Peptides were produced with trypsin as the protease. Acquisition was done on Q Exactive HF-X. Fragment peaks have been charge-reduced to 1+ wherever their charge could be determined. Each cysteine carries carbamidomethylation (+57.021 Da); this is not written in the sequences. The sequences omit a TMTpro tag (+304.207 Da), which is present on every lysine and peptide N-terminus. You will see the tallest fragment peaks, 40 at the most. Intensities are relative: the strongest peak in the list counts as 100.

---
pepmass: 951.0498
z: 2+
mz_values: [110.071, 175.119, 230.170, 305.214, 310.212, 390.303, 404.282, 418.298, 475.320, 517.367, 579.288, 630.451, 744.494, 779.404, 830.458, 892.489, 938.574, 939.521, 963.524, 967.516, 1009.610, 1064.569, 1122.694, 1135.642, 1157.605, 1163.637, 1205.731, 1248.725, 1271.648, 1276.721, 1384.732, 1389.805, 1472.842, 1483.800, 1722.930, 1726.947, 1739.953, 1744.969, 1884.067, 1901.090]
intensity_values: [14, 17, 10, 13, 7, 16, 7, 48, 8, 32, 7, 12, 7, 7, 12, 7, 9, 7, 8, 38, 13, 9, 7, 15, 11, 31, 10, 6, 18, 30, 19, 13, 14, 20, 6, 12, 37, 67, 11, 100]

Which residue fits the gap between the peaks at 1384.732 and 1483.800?
Delta = 99.068; match: valine (V) (residue mass 99.068).

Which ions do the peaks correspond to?
175.12: y1 | 579.29: y4 | 779.40: y6 | 892.49: y7 | 963.52: y8 | 1157.61: y10 | 1271.65: y11 | 1384.73: y12 | 1483.80: y13 | 418.30: b1 | 517.37: b2 | 630.45: b3 | 744.49: b4 | 938.57: b6 | 1009.61: b7 | 1122.69: b8 | 1205.73: b9-H2O | 390.30: a1 | 1901.09: parent | 110.07: immonium H | 305.21: tag ion

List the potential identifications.
LVINGHAITVFQER, 99%

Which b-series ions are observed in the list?
b1, b2, b3, b4, b6, b7 and b8.

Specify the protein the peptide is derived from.
Glyceraldehyde-3-phosphate dehydrogenase (GAPDH, A0A9F2QX93), residues 65 to 78.